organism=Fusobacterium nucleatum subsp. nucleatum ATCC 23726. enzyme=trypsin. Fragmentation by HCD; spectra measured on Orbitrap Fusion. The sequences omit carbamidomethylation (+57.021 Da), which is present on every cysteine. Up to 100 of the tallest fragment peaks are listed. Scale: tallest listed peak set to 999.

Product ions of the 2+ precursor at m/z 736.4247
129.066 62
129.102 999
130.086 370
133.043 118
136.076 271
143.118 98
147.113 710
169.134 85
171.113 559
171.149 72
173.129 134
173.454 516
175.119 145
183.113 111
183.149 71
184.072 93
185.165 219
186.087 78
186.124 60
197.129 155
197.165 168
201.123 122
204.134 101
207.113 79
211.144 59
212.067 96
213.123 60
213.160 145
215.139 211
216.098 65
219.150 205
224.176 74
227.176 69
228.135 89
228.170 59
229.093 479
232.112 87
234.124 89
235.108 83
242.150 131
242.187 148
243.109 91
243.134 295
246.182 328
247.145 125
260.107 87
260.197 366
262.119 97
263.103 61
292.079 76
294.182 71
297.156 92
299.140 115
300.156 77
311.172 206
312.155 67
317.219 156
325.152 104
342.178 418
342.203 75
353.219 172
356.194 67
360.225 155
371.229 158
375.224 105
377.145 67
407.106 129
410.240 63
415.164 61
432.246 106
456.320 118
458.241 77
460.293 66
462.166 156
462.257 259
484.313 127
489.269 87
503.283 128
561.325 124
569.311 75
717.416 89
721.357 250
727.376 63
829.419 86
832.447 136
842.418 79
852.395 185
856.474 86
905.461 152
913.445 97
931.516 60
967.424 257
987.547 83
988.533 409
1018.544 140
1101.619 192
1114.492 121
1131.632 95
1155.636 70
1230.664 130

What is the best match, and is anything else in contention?
KLEIGVN[Deamidated]TLADAVK
Probability correct: 0.99

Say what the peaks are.
y1 147.113, y2 246.182, y3 317.219, y4 432.246, y5 503.283, y7 717.416, y8 832.447, y9 931.516, y10 988.533, y11 1101.619, y12 1230.664, b2 242.187, b3 371.229, b4 484.313, b8 856.474, b11 1155.636, y1-H2O 129.102, y1-NH3 130.086, y2-H2O 228.170, b2-H2O 224.176, b3-H2O 353.219, b11-H2O++ 569.311, a4 456.320, int EIG 300.156

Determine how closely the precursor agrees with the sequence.
The theoretical value, m/z 736.4220, yields a relative error of +3.7 ppm.

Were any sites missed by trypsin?
The enzyme failed to cut after K1, giving a count of 1.